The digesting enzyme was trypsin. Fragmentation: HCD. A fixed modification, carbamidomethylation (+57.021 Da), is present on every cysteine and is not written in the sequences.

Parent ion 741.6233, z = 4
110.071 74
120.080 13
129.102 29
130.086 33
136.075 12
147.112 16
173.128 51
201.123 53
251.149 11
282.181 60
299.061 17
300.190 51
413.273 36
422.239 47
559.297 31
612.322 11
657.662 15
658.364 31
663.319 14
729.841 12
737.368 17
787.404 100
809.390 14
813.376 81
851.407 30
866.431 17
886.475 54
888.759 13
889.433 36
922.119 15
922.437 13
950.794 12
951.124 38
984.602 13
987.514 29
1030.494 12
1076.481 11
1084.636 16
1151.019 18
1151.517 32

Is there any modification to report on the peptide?
No, none to report.

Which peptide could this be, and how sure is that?
LSVLIHNSDEHKDIQSCTVEVHFQK (99%)

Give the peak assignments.
147.112 is y1 | 422.239 is y3 | 559.297 is y4 | 658.364 is y5 | 787.404 is y6 | 886.475 is y7 | 987.514 is y8 | 1151.019 is y19++ | 813.376 is y20+++ | 888.759 is y22+++ | 950.794 is y24+++ | 201.123 is b2 | 300.190 is b3 | 413.273 is b4 | 129.102 is y1-H2O | 130.086 is y1-NH3 | 851.407 is y14-NH3++ | 282.181 is b3-H2O | 1030.494 is b18-H2O++ | 173.128 is a2 | 737.368 is precursor-NH3++++ | 251.149 is internal IH | 110.071 is imm(H) | 120.080 is imm(F) | 951.124 is y24+++ iso1 | 1151.517 is y19++ iso1

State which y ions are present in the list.
y1, y3, y4, y5, y6, y7, y8, y19, y20, y22 and y24.

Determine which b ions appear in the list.
b2, b3 and b4.

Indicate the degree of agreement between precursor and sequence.
Against the calculated m/z of 741.6225, the error is +1.1 ppm.

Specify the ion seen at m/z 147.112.
The peak at m/z 147.112 comes from y1, that is, the last residue (K), charge 1+.